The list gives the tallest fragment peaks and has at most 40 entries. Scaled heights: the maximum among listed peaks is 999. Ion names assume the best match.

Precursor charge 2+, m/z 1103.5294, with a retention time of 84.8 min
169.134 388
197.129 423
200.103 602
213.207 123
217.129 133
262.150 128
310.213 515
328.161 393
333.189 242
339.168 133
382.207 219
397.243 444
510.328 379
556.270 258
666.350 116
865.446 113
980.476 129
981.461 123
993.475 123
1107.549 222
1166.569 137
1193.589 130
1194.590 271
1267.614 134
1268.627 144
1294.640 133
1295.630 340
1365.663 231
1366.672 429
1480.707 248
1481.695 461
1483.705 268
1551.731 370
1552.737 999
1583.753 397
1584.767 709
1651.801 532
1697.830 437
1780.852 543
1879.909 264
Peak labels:
y2 262.150
y3 333.189
y9 993.475
y11 1193.589
y12 1294.640
y13 1365.663
y14 1480.707
y15 1551.731
b3 200.103
b4 328.161
b6 556.270
Putative IDs:
* AGAQVEVADATSLDEMTALASR [fairly confident, 90%]
Molecular formula: C90H152N26O36S; Calculated monoisotopic mass: 2205.0583 Da; Precursor mass error: -6.4 ppm; Share of listed intensity explained: 23%; Bonds covered: 11 of 21; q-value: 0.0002; Order not shown by the fragments: A1-A3, V5-E6, S12-L13, D14-L19, S21-R22
Likely co-fragmented peptide: LSPVLITSQTSVDQAGLDSFK/2 at m/z 1103.59, with b4 397.243, b5 510.328, y6 666.350, y8 865.446, y9 980.476, y11 1166.569, y12 1267.614, y15 1583.753

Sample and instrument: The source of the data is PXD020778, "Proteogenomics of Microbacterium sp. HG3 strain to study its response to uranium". This one is from Microbacterium sp. Recorded for this sample: strain: HG3. Proteolysis: trypsin. Instrument: Q Exactive HF.